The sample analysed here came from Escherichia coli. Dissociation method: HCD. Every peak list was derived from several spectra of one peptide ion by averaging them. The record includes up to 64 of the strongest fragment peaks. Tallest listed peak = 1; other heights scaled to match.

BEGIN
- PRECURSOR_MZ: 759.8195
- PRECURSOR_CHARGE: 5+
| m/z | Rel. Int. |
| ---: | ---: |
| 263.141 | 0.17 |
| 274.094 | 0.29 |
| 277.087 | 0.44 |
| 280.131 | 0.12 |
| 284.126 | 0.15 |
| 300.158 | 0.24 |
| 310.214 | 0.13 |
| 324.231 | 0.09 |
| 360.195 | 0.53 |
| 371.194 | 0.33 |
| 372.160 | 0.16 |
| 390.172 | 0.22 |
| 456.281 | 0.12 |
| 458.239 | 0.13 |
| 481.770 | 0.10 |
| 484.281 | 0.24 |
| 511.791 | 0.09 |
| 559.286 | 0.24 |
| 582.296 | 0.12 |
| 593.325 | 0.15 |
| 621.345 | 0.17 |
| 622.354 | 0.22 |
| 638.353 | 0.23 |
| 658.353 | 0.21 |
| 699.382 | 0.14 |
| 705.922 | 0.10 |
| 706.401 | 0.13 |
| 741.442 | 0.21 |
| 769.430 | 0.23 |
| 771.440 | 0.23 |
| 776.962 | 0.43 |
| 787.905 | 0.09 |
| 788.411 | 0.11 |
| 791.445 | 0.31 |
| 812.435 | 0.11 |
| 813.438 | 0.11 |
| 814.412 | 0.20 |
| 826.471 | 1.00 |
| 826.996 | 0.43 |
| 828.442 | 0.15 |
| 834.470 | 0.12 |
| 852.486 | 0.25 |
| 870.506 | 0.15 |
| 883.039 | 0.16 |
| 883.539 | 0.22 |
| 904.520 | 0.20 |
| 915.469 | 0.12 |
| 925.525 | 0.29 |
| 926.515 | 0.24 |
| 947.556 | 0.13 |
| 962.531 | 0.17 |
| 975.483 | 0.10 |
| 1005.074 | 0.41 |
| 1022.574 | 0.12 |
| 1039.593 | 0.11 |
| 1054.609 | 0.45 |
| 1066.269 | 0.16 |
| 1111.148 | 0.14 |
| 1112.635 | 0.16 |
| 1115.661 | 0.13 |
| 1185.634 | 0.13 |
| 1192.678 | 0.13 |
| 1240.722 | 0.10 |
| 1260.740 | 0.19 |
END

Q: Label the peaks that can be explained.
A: 458.239 is y4 | 559.286 is y5 | 658.353 is y6 | 771.440 is y7 | 870.506 is y8 | 1112.635 is y10 | 1240.722 is y11 | 705.922 is y13++ | 741.442 is y14++ | 776.962 is y15++ | 883.039 is y17++ | 947.556 is y18++ | 1005.074 is y19++ | 1054.609 is y20++ | 1111.148 is y21++ | 1192.678 is y22++ | 277.087 is b2 | 390.172 is b3 | 699.382 is b6 | 814.412 is b7 | 787.905 is b13++ | 372.160 is b3-H2O | 582.296 is b5-H2O | 310.214 is internal PIV | 324.231 is internal LPI | 456.281 is internal IVDK | 788.411 is b13++ M+1 | 883.539 is y17++ M+1

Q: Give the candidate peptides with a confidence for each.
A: EM(ox)LPIVDKPMIQYIVDEIVAAGIKEIVLVTHSSK (very strong)

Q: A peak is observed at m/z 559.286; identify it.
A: The peak at m/z 559.286 belongs to y5, i.e. the last 5 residues (THSSK), charge 1+.

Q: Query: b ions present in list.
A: b2, b3, b6, b7 and b13.

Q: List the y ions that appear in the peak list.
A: y4, y5, y6, y7, y8, y10, y11, y13, y14, y15, y17, y18, y19, y20, y21 and y22.